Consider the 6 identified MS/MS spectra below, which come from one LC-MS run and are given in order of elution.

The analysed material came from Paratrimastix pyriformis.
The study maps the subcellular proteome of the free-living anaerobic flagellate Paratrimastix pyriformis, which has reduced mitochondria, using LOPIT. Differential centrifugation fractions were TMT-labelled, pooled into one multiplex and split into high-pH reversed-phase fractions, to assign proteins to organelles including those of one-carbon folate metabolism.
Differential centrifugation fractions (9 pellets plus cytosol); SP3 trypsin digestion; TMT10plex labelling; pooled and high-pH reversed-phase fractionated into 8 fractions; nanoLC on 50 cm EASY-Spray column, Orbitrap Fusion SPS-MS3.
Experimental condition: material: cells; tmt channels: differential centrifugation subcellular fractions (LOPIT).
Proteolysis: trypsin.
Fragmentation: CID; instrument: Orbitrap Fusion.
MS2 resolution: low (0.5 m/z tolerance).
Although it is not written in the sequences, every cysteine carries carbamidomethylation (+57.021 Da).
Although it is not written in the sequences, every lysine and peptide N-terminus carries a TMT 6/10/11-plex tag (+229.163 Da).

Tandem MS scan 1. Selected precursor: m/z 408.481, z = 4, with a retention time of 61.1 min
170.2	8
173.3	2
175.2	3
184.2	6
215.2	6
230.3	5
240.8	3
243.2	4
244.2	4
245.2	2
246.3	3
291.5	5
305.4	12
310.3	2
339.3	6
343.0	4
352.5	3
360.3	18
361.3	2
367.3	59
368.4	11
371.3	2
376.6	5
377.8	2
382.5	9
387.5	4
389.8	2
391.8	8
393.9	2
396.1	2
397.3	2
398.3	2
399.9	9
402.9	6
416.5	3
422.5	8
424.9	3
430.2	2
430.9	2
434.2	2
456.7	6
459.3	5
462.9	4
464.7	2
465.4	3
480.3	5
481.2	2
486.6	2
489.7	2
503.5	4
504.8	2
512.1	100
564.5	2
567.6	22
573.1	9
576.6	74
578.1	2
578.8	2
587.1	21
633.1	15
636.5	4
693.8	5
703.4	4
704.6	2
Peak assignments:
| m/z | ion |
|---|---|
| 175.2 | y1 +R |
| 246.3 | y2 +A |
| 360.3 | y3 +N |
| 459.3 | y4 +V |
| 703.4 | y6 +PF |
| 512.1 | y8^2 +YR |
| 576.6 | y9^2 +E |
| 633.1 | y10^2 +L |
| 422.5 | y10^3 |
| 367.3 | b1 +H |
| 480.3 | b2 +L |
| 305.4 | b3^2 +E |
| 587.1 | b7^2 |
| 567.6 | y9-H2O^2 |
| 339.3 | a1 |
| 361.3 | y3 isotope |
| 368.4 | b1 isotope |
| 481.2 | b2 isotope |
| 704.6 | y6 isotope |
Match: HLEYRPFVNAR
Assignment confidence: 99%
Monoisotopic mass: 1629.8942 Da | Explained intensity: 69% | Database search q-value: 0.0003 | Protein: Actin-binding protein F (PAPYR_115, A0ABQ8UXR4) | Position in protein: 1982-1992

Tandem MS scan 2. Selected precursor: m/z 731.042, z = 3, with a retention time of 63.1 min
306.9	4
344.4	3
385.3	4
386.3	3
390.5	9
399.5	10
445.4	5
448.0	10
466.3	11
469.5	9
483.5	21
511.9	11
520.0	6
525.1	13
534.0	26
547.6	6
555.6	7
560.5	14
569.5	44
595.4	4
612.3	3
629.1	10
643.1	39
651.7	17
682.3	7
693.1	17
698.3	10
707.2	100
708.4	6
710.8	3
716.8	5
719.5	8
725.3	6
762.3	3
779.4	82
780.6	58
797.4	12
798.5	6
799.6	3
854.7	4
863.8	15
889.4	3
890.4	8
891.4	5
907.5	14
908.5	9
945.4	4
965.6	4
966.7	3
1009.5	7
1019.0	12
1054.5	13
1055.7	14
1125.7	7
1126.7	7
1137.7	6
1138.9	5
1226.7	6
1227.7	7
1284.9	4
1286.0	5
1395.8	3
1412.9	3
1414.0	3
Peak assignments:
| m/z | ion |
|---|---|
| 682.3 | y5 |
| 779.4 | y6 +P |
| 907.5 | y7 +Q |
| 1054.5 | y8 +F |
| 1125.7 | y9 +A |
| 1226.7 | y10 +T |
| 612.3 | b3 +RPE |
| 306.9 | b3^2 |
| 797.4 | b5 +GQ |
| 399.5 | b5^2 |
| 448.0 | b6^2 +P |
| 965.6 | b7 +A |
| 534.0 | b8^2 +T |
| 1137.7 | b9 +A |
| 569.5 | b9^2 |
| 643.1 | b10^2 +F |
| 1412.9 | b11 +Q |
| 707.2 | b11^2 |
| 863.8 | b14^2 +PSE |
| 889.4 | y7-H2O |
| 890.4 | y7-NH3 |
| 525.1 | b8-H2O^2 |
| 560.5 | b9-H2O^2 |
| 1395.8 | b11-NH3 |
| 390.5 | y6^2 or b5-H2O^2 |
| 466.3 | y3 or b2-NH3 |
| 483.5 | b7^2 or b2 |
| 798.5 | b5 isotope |
| 891.4 | y7-NH3 isotope |
| 908.5 | y7 isotope |
| 966.7 | b7 isotope |
| 1138.9 | b9 isotope |
| 1414.0 | b11 isotope |
Match: RPEGQPATAFQPSEYQR
Assignment confidence: 99%
Monoisotopic mass: 2190.1021 Da | Explained intensity: 66% | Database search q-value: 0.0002 | Protein: E3 ubiquitin-protein ligase HERC2 (PAPYR_6903, A0ABQ8UH86) | Position in protein: 1286-1302

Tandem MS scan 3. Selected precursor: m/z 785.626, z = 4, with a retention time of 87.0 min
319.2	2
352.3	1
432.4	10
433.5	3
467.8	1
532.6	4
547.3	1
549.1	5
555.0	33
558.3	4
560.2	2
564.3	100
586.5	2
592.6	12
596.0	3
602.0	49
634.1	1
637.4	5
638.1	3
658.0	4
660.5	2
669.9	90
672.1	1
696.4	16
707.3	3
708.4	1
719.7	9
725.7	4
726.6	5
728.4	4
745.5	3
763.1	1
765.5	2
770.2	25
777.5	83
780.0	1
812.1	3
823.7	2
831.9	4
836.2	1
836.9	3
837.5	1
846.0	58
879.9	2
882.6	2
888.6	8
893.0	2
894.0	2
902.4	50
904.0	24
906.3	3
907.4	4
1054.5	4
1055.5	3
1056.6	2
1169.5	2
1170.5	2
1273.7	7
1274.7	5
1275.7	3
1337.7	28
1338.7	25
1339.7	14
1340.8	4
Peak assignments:
| m/z | ion |
|---|---|
| 319.2 | y3 +GSR |
| 432.4 | y4 +I |
| 707.3 | y6 +CD |
| 907.4 | y8 +EA |
| 1054.5 | y9 +M[Oxidation] |
| 1337.7 | y12 +PAD |
| 532.6 | b8^2 |
| 669.9 | b10^2 +CD |
| 719.7 | b11^2 +V |
| 564.3 | b13^3 +DH |
| 902.4 | b14^2 +I |
| 602.0 | b14^3 |
| 696.4 | b17^3 +PAD |
| 433.5 | y4 isotope |
| 708.4 | y6 isotope |
| 1055.5 | y9 isotope |
Match: RVPGPVVECDVDHIPADM[Oxidation]EACDIGSR
Assignment confidence: 99%
Monoisotopic mass: 3138.4735 Da | Explained intensity: 49% | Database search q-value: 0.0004 | Protein: Phosphoglycerate kinase (PGK, A0SNX2) | Position in protein: 277-302

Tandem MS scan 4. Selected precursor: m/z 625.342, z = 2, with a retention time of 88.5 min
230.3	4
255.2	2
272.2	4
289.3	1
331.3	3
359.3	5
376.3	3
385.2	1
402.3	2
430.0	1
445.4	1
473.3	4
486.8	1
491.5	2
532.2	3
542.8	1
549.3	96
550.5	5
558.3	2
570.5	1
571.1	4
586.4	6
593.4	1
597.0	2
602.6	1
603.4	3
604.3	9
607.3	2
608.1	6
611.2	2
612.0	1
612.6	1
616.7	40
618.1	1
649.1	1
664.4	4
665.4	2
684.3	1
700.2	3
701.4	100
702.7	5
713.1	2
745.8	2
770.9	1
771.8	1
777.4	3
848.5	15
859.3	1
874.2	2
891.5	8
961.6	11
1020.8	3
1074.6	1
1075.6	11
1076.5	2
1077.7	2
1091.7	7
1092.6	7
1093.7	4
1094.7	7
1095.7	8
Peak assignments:
| m/z | ion |
|---|---|
| 289.3 | y2 +NR |
| 402.3 | y3 +I |
| 549.3 | y4 +F |
| 664.4 | y5 +D |
| 777.4 | y6 +L |
| 891.5 | y7 +N |
| 359.3 | b1 +E |
| 473.3 | b2 +N |
| 586.4 | b3 +L |
| 701.4 | b4 +D |
| 848.5 | b5 +F |
| 961.6 | b6 +I |
| 1075.6 | b7 +N |
| 272.2 | y2-NH3 |
| 331.3 | a1 |
| 558.3 | a3 |
| 616.7 | precursor-H2O^2 |
| 665.4 | y5 isotope |
| 1076.5 | b7 isotope |
Match: ENLDFINR
Assignment confidence: 99%
Monoisotopic mass: 1248.6665 Da | Explained intensity: 73% | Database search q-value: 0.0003 | Protein: Fatty acyl-CoA synthetase A (PAPYR_5123, A0ABQ8UKW5) | Position in protein: 146-153

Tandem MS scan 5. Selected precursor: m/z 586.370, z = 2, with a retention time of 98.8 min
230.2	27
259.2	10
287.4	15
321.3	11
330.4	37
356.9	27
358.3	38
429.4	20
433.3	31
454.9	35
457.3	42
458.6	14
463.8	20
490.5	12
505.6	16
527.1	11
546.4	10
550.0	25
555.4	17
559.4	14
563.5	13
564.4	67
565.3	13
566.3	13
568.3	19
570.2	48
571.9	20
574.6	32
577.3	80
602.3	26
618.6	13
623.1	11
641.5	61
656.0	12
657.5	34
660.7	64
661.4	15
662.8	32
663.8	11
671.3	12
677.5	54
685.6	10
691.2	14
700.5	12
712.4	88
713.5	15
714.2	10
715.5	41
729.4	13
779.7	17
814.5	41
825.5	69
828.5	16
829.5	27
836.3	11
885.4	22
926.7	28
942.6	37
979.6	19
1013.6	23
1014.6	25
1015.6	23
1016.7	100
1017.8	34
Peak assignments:
| m/z | ion |
|---|---|
| 602.3 | y6 |
| 715.5 | y7 +L |
| 814.5 | y8 +V |
| 885.4 | y9 +A |
| 358.3 | b2 +GA |
| 457.3 | b3 +V |
| 641.5 | b5 +LA |
| 712.4 | b6 +A |
| 825.5 | b7 +L |
| 926.7 | b8 +T |
| 979.6 | b9-H2O |
| 259.2 | a1 |
| 330.4 | a2 |
| 429.4 | a3 |
| 577.3 | precursor-H2O^2 |
| 713.5 | b6 isotope |
Match: GAVLAALTAR
Assignment confidence: 99%
Monoisotopic mass: 1170.7287 Da | Explained intensity: 36% | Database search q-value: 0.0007 | Protein: Dynein heavy chain, cytoplasmic (PAPYR_1884, A0ABQ8UVI2) | Position in protein: 2102-2111

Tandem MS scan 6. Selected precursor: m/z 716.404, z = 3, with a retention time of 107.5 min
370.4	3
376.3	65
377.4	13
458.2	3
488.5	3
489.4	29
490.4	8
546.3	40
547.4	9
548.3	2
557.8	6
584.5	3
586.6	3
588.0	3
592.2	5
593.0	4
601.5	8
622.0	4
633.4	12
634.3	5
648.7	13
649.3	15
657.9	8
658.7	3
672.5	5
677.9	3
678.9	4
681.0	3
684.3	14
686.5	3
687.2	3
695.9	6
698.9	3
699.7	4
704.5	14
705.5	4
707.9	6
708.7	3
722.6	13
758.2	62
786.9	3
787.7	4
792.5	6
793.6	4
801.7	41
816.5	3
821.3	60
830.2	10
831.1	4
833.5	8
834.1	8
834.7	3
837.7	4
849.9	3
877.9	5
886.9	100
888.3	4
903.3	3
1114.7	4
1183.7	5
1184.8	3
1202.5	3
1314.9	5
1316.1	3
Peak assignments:
| m/z | ion |
|---|---|
| 376.3 | y1 +K |
| 489.4 | y2 +I |
| 546.3 | y3 +G |
| 633.4 | y4 +S |
| 704.5 | y5 +A |
| 833.5 | y6 +E |
| 1114.7 | b9 |
| 557.8 | b9^2 |
| 601.5 | b10^2 +S |
| 657.9 | b11^2 +I |
| 722.6 | b12^2 +E |
| 758.2 | b13^2 +A |
| 801.7 | b14^2 +S |
| 830.2 | b15^2 +G |
| 886.9 | b16^2 +I |
| 686.5 | y5-H2O |
| 816.5 | y6-NH3 |
| 821.3 | b15-H2O^2 |
| 649.3 | b11-H2O^2 or b11-NH3^2 |
| 377.4 | y1 isotope |
| 490.4 | y2 isotope |
| 547.4 | y3 isotope |
| 634.3 | y4 isotope |
| 705.5 | y5 isotope |
Match: TGIGINEEASIEASGIK
Assignment confidence: 90%
Monoisotopic mass: 2146.1887 Da | Explained intensity: 76% | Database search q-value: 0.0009 | Protein: DNA damage-binding protein 1 (PAPYR_6140, A0ABQ8UL21) | Position in protein: 412-428